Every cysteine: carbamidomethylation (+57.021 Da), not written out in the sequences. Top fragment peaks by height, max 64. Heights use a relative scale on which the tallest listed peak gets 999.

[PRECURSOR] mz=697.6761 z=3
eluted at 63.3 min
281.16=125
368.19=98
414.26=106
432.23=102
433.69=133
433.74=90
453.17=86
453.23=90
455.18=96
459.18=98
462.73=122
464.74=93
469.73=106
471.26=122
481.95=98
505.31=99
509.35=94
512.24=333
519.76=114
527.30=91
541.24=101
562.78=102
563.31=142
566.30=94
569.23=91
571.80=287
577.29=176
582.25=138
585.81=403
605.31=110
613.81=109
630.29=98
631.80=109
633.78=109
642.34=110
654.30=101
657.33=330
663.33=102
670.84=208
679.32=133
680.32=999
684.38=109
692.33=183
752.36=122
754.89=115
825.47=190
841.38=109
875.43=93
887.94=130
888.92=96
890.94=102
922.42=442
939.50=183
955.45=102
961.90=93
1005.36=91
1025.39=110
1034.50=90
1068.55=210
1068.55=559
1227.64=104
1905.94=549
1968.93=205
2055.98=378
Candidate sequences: {"NAILHYINETGNADFVDGK": 0.90}
PTMs: none | Formula: C92H139N25O31 | Theoretical neutral mass: 2090.0069 Da | Backbone bonds with an ion: 8 of 18 | From protein: GH3 auxin-responsive promoter (SAMN05444388_101920, A0A1M5HMD0) | Taxon: Flavobacterium johnsoniae | Neutral mass: 2090.006 Da
Ions assigned:
y_6: 680.32
y_9: 922.42
y_10(2+): 512.24
y_12(2+): 633.78
y_17: 1905.94
b_7: 825.47
b_8: 939.50
b_9: 1068.55
b_11(2+): 613.81
b_12(2+): 670.84
y_16-H2O(2+): 887.94
b_3-H2O: 281.16
b_11-NH3(2+): 605.31
internal ILHY: 527.30

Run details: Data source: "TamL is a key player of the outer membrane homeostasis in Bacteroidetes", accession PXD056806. Sampled organism(s): Flavobacterium johnsoniae. Protein digestion was performed with trypsin. Spectra from timsTOF Pro.